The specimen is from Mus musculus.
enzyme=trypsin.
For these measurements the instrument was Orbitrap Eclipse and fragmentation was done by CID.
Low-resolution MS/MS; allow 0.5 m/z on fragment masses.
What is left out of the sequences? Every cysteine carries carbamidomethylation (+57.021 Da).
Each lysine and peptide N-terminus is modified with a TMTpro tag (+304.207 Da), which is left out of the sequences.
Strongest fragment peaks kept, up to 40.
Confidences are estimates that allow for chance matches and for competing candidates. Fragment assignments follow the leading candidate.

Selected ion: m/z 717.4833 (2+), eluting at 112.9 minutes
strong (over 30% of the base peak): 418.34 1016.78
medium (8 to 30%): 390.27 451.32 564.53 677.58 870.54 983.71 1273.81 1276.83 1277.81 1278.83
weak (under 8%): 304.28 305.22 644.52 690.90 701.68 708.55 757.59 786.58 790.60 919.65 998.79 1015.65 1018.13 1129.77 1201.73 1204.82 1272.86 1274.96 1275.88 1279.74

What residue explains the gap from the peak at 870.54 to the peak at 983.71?
Gap: 113.17 | Match: leucine or isoleucine (L/I) | Residue mass: 113.08

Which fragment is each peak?
451.32 y1 | 564.53 y2 | 677.58 y3 | 790.60 y4 | 919.65 y5 | 1016.78 y6 | 418.34 b1 | 644.52 b3 | 757.59 b4 | 870.54 b5 | 983.71 b6 | 998.79 y6-H2O | 390.27 a1 | 708.55 parent-H2O++

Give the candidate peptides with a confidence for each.
1) LPELLLK: 99%

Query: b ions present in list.
b1, b3, b4, b5 and b6.